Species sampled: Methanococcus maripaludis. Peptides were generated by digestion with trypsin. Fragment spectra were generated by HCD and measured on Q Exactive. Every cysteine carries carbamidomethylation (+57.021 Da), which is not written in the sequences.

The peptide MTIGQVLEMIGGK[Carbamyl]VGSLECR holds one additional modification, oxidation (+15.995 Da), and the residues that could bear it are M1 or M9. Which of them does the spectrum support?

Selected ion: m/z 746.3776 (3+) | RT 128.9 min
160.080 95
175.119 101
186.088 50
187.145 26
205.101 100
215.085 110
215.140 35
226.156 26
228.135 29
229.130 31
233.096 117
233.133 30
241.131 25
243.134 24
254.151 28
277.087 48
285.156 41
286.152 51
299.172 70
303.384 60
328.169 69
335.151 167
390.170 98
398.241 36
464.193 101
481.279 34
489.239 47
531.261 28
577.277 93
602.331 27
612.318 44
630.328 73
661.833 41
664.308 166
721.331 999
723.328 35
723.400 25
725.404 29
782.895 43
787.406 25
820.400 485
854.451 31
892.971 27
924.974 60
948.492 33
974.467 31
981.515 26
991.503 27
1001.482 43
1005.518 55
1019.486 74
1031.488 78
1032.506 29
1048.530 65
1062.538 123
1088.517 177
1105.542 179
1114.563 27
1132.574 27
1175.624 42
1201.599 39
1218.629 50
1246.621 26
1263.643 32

With the modification on M9 there is a fit to b2 at 233.096, b5 at 531.261 and b6 at 630.328; with it on M1 there is not. Modified at M9: MTIGQVLEM[Oxidation]IGGK[Carbamyl]VGSLECR.

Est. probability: 0.90
Labelled peaks:
- 175.119: y1 +R
- 335.151: y2 +C
- 464.193: y3 +E
- 577.277: y4 +L
- 664.308: y5 +S
- 721.331: y6 +G
- 820.400: y7 +V
- 991.503: y8 +K[Carbamyl]
- 1048.530: y9 +G
- 1105.542: y10 +G
- 1218.629: y11 +I
- 233.096: b2 +MT
- 531.261: b5 +IGQ
- 630.328: b6 +V
- 1019.486: b9 +LEM[Oxidation]
- 1132.574: b10 +I
- 1246.621: b12 +GG
- 787.406: b15^2 +K[Carbamyl]VG
- 974.467: y8-NH3
- 1031.488: y9-NH3
- 1088.517: y10-NH3
- 1201.599: y11-NH3
- 215.085: b2-H2O
- 328.169: b3-H2O
- 612.318: b6-H2O
- 725.404: b7-H2O
- 854.451: b8-H2O
- 1001.482: b9-H2O
- 1114.563: b10-H2O
- 205.101: a2
- 602.331: a6
- 186.088: internal GQ
- 187.145: internal TI-CO
- 215.140: internal TI
- 228.135: internal QV
- 229.130: internal GK[Carbamyl]
- 243.134: internal LE
- 277.087: internal EM[Oxidation]
- 285.156: internal GQV
- 286.152: internal GGK[Carbamyl]
- 299.172: internal IGQ
- 390.170: internal LEM[Oxidation]
- 398.241: internal IGQV
- 489.239: internal VLEM[Oxidation]